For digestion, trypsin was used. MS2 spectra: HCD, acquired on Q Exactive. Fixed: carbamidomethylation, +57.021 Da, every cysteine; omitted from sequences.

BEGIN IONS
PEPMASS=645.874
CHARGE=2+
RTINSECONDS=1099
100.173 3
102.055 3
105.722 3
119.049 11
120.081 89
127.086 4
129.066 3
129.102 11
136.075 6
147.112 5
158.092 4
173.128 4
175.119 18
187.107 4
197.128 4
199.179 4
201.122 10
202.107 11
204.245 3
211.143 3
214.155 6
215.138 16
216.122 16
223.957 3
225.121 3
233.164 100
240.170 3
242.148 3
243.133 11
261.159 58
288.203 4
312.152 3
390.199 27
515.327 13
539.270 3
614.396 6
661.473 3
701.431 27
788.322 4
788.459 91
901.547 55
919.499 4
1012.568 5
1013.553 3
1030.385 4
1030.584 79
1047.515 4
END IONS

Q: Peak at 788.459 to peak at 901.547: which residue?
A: The gap is 113.088, which matches leucine or isoleucine (L/I), residue mass 113.084.

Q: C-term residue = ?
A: Arginine (R)

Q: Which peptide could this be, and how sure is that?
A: FLEISSVNILR
Estimated probability: 0.99
Could also be: n/a

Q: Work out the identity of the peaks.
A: imm E (102.055), imm F (120.081), y1-NH3+ (158.092), internal-IS-CO (173.128), y1+ (175.119), internal-SV (187.107), internal-IS (201.122), internal-LE-CO (215.138), internal-LE-H2O (225.121), a2+ (233.164), internal-LE (243.133), b2+ (261.159), y2+ (288.203), b3+ (390.199), y4+ (515.327), y5+ (614.396), y6+ (701.431), y7+ (788.459), y8+ (901.547), y9-H2O+ (1012.568), y9-NH3+ (1013.553), y9+ (1030.584)